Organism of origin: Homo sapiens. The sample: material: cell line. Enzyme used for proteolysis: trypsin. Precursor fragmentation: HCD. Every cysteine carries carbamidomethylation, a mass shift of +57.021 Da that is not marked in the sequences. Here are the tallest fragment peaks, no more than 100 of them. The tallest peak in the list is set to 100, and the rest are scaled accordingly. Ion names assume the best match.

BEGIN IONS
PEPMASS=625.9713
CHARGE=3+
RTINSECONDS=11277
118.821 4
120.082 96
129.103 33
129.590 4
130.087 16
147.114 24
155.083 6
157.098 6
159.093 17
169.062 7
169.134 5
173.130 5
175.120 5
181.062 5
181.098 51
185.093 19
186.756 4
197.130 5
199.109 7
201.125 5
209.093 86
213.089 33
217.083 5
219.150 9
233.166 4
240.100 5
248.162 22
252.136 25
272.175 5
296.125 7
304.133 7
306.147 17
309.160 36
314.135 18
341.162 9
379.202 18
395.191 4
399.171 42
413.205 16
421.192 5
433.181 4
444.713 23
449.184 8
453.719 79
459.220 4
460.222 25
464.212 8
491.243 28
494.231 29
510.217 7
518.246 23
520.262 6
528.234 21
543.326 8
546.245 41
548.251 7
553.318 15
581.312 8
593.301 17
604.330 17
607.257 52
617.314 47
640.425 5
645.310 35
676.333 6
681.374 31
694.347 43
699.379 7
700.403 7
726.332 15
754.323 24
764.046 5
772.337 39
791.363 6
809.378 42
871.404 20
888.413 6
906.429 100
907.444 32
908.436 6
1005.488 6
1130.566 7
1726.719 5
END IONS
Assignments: 147.114 is y1 +K; 248.162 is y2 +T; 379.202 is y3 +M; 494.231 is y4 +D; 593.301 is y5 +V; 694.347 is y6 +T; 809.378 is y7 +D; 906.429 is y8 +P; 453.719 is y8^2+; 1005.488 is y9 +V; 772.337 is b7; 871.404 is b8 +V; 129.103 is y1-H2O; 130.087 is y1-NH3; 181.098 is y3-H2O^2+; 676.333 is y6-H2O; 791.363 is y7-H2O; 888.413 is y8-H2O; 444.713 is y8-H2O^2+; 617.314 is y11-H2O^2+; 209.093 is b2-H2O; 306.147 is b3-H2O; 460.222 is b5-H2O; 607.257 is b6-H2O; 754.323 is b7-H2O; 199.109 is a2; 155.083 is internal-PG; 169.134 is internal-VP-CO; 173.130 is internal-TV-CO; 185.093 is internal-PD-CO; 197.130 is internal-VP; 201.125 is internal-TV; 213.089 is internal-PD; 217.083 is internal-DT; 252.136 is internal-PPG; 296.125 is internal-PDT-H2O; 314.135 is internal-PDT; 399.171 is internal-PPGM[+15.9949]; 413.205 is internal-VPDT; 449.184 is internal-PGM[+15.9949]F; 528.234 is internal-PDTVD; 546.245 is internal-PPGM[+15.9949]F; 645.310 is internal-PPGM[+15.9949]FV; 120.082 is F immonium
Candidate peptides:
- EPPPGM[+15.9949]FVVPDTVDMTK	99%
Modified residues: oxidation on M6
Elemental formula: C83H130N18O27S2
Intensity explained: 76%
Residues whose order the peaks leave open: E1-F7